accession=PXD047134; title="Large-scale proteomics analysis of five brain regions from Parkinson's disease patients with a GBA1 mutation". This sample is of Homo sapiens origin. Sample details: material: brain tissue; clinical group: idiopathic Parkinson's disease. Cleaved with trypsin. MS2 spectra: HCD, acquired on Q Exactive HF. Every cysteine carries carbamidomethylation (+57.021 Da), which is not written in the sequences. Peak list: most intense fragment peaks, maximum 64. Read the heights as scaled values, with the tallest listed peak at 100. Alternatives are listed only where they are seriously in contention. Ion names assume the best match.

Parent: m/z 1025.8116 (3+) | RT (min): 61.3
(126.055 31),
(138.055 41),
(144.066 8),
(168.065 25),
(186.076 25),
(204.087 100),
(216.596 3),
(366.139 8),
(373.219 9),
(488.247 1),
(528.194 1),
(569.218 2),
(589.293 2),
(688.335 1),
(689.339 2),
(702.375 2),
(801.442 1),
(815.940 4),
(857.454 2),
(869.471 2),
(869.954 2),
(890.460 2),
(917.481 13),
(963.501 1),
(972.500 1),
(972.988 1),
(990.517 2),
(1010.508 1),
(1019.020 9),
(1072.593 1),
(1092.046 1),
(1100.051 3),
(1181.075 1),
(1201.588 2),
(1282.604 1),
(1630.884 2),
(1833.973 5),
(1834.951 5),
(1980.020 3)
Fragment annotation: {"y(3)": 373.219, "y(4)": 488.247, "y(5)": 589.293, "y(6)": 702.375, "y(7)": 801.442, "y(10)": 1072.593, "HexNAc fragment": 138.055, "HexNAc fragment": 144.066, "HexNAc-2H2O": 168.065, "HexNAc-H2O": 186.076, "HexNAc": 204.087, "HexHexNAc": 366.139, "Hex2HexNAc": 528.194, "Y0^2+": 815.940, "Y1^2+": 917.481, "Y1+Fuc^2+": 990.517, "Y2^2+": 1019.020, "Y2+Fuc^2+": 1092.046, "Y3^2+": 1100.051, "Y4^2+": 1181.075, "Y0": 1630.884, "Y1": 1833.973, "Y1+Fuc": 1980.020}
What it could be: {"GKAN[Glycan:HexNAc4Hex3Fuc1]STGTLVITDPTR": "90%"}
Modified residues: an N-glycan of composition HexNAc4Hex3Fuc1 on N4; Chemical formula: C124H211N25O64; Share of listed intensity explained: 81%; Source protein: Contactin-1 (CNTN1, Q12860); Residues: 491-506; Species: Homo sapiens; Measured neutral mass: 3074.413 Da